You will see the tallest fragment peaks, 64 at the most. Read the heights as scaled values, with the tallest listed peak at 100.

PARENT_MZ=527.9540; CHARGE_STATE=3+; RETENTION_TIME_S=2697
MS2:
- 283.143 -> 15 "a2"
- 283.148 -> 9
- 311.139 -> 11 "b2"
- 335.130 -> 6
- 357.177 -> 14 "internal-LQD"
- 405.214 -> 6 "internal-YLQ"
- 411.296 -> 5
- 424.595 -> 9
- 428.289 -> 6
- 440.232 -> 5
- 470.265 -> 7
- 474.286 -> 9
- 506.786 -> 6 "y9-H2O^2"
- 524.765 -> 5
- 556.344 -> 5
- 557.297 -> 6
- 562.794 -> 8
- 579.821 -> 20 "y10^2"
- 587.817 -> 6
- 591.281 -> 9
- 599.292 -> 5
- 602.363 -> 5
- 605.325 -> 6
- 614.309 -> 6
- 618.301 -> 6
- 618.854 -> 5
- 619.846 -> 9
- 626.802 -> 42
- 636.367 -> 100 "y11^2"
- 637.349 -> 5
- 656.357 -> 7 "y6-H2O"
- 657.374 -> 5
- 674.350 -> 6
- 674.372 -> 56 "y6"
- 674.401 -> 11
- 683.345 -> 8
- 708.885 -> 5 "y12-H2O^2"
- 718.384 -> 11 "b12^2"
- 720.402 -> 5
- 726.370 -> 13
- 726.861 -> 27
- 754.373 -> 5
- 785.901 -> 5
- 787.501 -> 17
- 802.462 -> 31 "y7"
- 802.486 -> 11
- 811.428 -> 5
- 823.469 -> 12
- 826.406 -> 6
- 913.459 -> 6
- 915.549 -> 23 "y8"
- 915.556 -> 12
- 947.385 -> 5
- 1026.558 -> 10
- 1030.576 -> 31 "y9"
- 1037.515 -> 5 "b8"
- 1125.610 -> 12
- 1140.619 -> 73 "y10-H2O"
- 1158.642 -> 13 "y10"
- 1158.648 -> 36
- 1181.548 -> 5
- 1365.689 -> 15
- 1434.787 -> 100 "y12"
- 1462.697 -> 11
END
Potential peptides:
* FYLQDLKELGEVK (prob. 99%)
PTMs: none
Formula: C74H116N16O22
Theoretical neutral mass: 1580.8450 Da
Precursor mass error: -3.1 ppm
Explained intensity: 55%
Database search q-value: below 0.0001
Protein's organism: Chryseobacterium nematophagum
Residues the ladder does not order: L9-V12

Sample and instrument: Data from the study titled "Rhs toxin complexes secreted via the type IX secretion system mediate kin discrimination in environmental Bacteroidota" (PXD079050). The biological material was derived from Chryseobacterium nematophagum. Recorded for this sample: material: culture supernatant (secreted proteins); genotype: wild type; time: overnight culture; extract: TCA precipitation. Digestion was done with trypsin. Spectra from timsTOF HT.